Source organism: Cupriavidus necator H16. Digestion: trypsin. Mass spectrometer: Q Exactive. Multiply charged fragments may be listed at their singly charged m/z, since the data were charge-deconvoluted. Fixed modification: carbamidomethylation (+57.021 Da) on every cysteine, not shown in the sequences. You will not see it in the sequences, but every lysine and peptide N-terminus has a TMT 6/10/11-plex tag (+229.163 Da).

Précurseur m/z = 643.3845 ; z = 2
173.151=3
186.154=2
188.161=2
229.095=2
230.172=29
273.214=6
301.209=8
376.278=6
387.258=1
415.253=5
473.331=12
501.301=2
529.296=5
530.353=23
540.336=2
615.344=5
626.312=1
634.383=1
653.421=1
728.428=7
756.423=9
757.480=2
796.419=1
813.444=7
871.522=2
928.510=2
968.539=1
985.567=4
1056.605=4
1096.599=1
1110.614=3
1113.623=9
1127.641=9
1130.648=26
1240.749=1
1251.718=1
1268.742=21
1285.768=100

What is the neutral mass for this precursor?
Computed: 1284.754 Da. Method: (m/z − 1.00728) × 2.

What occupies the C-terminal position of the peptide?
Lysine, written K.

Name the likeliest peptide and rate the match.
ANNNIGPK
Reliability: 99%

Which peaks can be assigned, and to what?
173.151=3 n/a
186.154=2 n/a
188.161=2 n/a
229.095=2 n/a
230.172=29 intact tag
273.214=6 a1
301.209=8 b1
376.278=6 y1
387.258=1 a2
415.253=5 b2
473.331=12 y2
501.301=2 a3
529.296=5 b3
530.353=23 y3
540.336=2 n/a
615.344=5 n/a
626.312=1 b4-NH3
634.383=1 parent-H2O++
653.421=1 n/a
728.428=7 a5
756.423=9 b5
757.480=2 y5
796.419=1 b6-NH3
813.444=7 b6
871.522=2 y6
928.510=2 n/a
968.539=1 y7-NH3
985.567=4 y7
1056.605=4 n/a
1096.599=1 n/a
1110.614=3 n/a
1113.623=9 n/a
1127.641=9 n/a
1130.648=26 n/a
1240.749=1 n/a
1251.718=1 n/a
1268.742=21 n/a
1285.768=100 parent

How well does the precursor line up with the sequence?
The calculated m/z equals 643.3851; accordingly, the error equals -0.9 ppm.

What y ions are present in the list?
y1, y2, y3, y5, y6 and y7.

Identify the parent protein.
Succinate dehydrogenase hydrophobic membrane anchor subunit (sdhD, Q0K8F8), residues 2 to 9.